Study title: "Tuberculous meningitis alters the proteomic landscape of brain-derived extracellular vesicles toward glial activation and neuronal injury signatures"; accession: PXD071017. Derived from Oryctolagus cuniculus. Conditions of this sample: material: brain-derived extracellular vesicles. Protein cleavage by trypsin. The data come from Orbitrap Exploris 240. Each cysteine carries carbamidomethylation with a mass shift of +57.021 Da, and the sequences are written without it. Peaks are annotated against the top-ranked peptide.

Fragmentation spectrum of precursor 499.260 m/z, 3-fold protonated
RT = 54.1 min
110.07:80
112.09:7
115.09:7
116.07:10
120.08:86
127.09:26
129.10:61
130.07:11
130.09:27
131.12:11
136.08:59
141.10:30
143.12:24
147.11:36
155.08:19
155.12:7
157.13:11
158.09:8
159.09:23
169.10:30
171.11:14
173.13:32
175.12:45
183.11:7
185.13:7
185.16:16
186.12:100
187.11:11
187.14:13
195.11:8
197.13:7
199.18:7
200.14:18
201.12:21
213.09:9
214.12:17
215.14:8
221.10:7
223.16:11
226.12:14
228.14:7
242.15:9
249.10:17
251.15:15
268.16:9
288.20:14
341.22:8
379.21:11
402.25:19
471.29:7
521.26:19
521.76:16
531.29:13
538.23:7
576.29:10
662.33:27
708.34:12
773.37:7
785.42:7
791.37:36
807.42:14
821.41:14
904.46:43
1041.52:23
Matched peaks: 175.12 = y1, 402.25 = y3, 531.29 = y4, 662.33 = y5, 791.37 = y6, 904.46 = y7, 1041.52 = y8, 521.26 = y8^2+, 214.12 = b2, 158.09 = y1-17, 773.37 = y6-18, 576.29 = y9-18^2+, 186.12 = a2, 341.22 = int(VIQ), 379.21 = int(IQH), 110.07 = immonium H, 112.09 = immonium R-17
Peptide matches:
1. NVIQHLEMELNR: 0.99
Modified residues: none; Elemental formula: C63H106N20O20S; Theoretical neutral mass: 1494.7613 Da; Share of listed intensity explained: 36%; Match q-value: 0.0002; Observed mass: 1494.758 Da; Order not fixed by the main ion series: N1-V2, I3-Q4, L10-N11